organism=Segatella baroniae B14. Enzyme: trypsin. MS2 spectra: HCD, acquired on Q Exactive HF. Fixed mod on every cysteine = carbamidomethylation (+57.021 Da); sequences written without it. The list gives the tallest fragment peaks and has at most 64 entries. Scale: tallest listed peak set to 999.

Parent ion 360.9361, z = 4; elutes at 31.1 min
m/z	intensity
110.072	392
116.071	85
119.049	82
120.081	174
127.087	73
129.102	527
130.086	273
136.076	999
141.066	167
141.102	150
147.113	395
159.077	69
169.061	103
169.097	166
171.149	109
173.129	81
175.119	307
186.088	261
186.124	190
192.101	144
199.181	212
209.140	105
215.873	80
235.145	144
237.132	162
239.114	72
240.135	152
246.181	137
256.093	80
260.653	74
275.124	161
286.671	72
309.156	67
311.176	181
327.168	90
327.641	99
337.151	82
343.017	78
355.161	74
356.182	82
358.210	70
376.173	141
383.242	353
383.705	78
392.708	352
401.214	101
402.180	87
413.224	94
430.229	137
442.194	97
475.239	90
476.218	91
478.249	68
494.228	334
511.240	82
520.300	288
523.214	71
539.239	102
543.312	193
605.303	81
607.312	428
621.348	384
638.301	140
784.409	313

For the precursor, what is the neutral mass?
1439.715 Da, obtained as 4 × (m/z − 1.00728).

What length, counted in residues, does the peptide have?
Residue count: 13.

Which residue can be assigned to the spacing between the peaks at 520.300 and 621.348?
Spacing 101.048 -> threonine (T), residue mass 101.048.

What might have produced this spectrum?
ANVDGTVYTHHVK
Estimated probability: 0.99

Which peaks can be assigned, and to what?
147.113 y1+, 246.181 y2+, 383.242 y3+, 520.300 y4+, 260.653 y4++, 621.348 y5+, 311.176 y5++, 784.409 y6+, 392.708 y6++, 186.088 b2+, 129.102 y1-H2O+, 130.086 y1-NH3+, 383.705 y6-H2O++, 169.061 b2-NH3+, 141.066 internal GT-H2O, 159.077 internal GT, 239.114 internal TH, 275.124 internal HH, 376.173 internal THH, 402.180 internal YTH, 475.239 internal THHV, 539.239 internal YTHH, 110.072 Imm-H, 136.076 Imm-Y